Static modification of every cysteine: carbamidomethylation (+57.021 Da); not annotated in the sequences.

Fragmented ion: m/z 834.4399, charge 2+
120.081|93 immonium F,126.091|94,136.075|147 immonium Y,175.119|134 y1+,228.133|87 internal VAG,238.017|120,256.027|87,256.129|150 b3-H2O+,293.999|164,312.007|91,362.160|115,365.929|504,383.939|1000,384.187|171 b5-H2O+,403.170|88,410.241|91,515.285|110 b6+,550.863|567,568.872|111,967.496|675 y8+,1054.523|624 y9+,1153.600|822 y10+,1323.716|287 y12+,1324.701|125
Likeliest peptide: SSVAGIVSPAYSNFIR 90%
Mass error: -1.6 ppm
Share of listed intensity explained: 51%
Bonds covered: 5 of 15
Residues whose order the peaks leave open: S1-A4, G5-I6, P9-I15

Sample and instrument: Digestion: trypsin. Which instrument and fragmentation? Q Exactive Plus and HCD.